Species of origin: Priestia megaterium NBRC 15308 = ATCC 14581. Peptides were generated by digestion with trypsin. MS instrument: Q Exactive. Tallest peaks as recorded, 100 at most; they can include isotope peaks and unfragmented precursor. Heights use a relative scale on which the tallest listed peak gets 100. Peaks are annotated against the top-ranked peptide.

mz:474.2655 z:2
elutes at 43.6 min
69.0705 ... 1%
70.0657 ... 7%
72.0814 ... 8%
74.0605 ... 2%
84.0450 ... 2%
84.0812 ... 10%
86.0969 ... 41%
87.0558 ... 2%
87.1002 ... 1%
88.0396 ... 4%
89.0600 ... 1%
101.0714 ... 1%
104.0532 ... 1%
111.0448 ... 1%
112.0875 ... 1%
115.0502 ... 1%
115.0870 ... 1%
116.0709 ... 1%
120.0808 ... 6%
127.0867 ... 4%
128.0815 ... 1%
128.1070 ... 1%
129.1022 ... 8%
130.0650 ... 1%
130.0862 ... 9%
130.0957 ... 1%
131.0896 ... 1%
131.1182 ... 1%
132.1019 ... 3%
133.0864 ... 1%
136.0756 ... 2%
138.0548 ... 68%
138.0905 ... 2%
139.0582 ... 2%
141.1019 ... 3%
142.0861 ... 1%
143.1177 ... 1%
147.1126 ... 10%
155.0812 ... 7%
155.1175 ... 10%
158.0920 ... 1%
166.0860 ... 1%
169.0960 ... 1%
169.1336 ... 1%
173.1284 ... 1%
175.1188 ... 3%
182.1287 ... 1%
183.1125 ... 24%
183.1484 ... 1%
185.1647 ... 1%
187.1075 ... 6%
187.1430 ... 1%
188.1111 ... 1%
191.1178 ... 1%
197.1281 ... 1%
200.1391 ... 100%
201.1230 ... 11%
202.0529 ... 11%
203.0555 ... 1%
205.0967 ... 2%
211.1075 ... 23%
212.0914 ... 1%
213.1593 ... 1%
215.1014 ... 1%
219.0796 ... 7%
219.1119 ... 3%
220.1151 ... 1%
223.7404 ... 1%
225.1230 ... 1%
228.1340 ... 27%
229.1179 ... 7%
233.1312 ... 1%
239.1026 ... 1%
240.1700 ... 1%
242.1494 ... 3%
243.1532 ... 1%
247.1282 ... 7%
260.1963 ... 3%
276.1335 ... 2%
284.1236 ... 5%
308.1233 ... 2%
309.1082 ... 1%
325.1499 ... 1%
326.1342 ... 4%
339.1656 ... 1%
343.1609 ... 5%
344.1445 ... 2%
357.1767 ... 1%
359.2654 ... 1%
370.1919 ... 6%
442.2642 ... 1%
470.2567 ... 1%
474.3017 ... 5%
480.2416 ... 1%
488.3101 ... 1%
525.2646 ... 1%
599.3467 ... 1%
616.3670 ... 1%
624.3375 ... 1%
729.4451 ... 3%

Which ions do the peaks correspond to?
* 72.0814 = V immonium
* 84.0450 = E-H2O immonium
* 84.0812 = K-NH3 immonium
* 86.0969 = L/I immonium
* 87.1002 = L/I immonium isotope
* 101.0714 = Q immonium
* 104.0532 = M immonium
* 129.1022 = y1-H2O
* 130.0862 = y1-NH3
* 131.0896 = y1-NH3 isotope
* 147.1126 = y1
* 155.0812 = b2-CH4SO
* 219.0796 = b2
* 260.1963 = y2
* 359.2654 = y3
* 442.2642 = precursor-CH4SO++
* 488.3101 = y4
* 525.2646 = b5-CH4SO
* 616.3670 = y5
* 624.3375 = b6-CH4SO
* 729.4451 = y6

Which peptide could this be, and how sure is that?
AM[Oxidation]LQEVIK
Reliability: very high

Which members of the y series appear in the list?
y1, y2, y3, y4, y5 and y6.

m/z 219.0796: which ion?
At m/z 219.0796: b2, corresponding to the first 2 residues (AM), charge 1+.